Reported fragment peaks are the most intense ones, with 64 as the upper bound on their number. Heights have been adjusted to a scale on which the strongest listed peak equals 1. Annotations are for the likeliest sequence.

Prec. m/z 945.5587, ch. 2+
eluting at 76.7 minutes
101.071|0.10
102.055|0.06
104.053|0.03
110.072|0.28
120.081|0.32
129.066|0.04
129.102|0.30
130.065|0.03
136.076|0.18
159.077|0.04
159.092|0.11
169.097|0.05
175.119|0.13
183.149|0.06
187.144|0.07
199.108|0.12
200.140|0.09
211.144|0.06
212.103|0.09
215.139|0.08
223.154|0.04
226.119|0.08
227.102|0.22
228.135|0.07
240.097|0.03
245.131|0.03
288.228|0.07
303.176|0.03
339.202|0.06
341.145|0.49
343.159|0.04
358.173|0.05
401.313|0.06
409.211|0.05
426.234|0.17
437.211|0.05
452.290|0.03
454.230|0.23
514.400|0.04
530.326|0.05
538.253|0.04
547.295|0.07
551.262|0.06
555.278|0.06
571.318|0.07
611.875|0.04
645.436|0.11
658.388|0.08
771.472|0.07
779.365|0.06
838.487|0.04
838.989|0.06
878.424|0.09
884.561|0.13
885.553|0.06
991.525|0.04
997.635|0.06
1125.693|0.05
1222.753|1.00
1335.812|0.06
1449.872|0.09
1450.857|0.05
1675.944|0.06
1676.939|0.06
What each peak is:
| m/z | ion |
|---|---|
| 101.071 | immonium Q |
| 102.055 | immonium E |
| 175.119 | y1 |
| 187.144 | a2 |
| 215.139 | b2 |
| 339.202 | int LPQ |
| 341.145 | int PEN |
| 454.230 | int PENL |
| 530.326 | y3 |
| 538.253 | b5-NH3 |
| 555.278 | b5 |
| 611.875 | y9++ |
| 658.388 | y4 |
| 771.472 | y5 |
| 838.487 | y13++ |
| 838.989 | y13++ isotope |
| 884.561 | y6 |
| 997.635 | y7 |
| 1125.693 | y8 |
| 1222.753 | y9 |
| 1335.812 | y10 |
| 1449.872 | y11 |
| 1675.944 | y13 |
| 1676.939 | y13 isotope |
Plausible peptides: {"ITPENLPQILLQLK[+114.0317]R": "90%"}
Modifications: glutarylation on K14; Formula: C86H148N22O25; Intensity explained: 48%; Backbone bonds with an ion: 11 of 14; Protein match: Matrin-3 (MATR3, P43243); Position in protein: 133-147; Measured neutral mass: 1889.103 Da

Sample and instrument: Sample species: Homo sapiens. RIME (rapid immunoprecipitation mass spectrometry of endogenous proteins) was used to define the chromatin-associated interactomes of the renal lineage factor PAX8 and the oncogenic factor HIF2A in the metastatic clear cell renal cell carcinoma line 786-M1A. Pull-downs with PAX8 or HIF2A antibodies were compared with rabbit IgG controls, four replicates each. Sample details: material: cells; health: clear cell renal cell carcinoma; treatment: anti-PAX8 pull-down. The proteins had been digested by trypsin. The instrument in this experiment was Q Exactive; ions were fragmented by HCD.